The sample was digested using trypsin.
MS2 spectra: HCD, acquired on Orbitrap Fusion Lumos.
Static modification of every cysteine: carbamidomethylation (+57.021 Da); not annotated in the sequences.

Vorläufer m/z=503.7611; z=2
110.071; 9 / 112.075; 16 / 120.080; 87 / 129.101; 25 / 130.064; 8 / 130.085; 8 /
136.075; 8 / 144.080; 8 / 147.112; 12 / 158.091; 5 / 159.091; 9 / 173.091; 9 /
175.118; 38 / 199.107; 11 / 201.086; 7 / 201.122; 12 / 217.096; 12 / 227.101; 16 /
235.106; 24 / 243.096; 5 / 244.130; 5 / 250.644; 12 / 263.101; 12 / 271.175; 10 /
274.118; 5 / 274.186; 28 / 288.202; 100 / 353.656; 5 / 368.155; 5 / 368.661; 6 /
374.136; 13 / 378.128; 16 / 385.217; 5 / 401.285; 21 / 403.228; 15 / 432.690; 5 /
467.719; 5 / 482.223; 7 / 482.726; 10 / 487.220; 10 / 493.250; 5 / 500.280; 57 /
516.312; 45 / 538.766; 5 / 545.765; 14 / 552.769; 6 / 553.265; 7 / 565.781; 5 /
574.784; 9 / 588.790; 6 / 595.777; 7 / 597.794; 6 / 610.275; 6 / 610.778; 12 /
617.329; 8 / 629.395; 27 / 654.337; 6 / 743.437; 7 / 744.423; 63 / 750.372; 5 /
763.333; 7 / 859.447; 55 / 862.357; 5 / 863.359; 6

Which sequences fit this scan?
FDDIDLLR, near certain, 99%

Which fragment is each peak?
immonium F 120.080; y1-NH3 158.091; y1 175.118; a2 235.106; b2 263.101; y2-NH3 271.175; y2 288.202; b3 378.128; y3 401.285; y4 516.312; y5 629.395; y6 744.423; y7 859.447

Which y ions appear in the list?
y1, y2, y3, y4, y5, y6 and y7.

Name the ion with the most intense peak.
m/z 288.202 is y2: the last 2 residues (LR), charge 1+.

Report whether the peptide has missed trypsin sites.
Missed cleavages: none.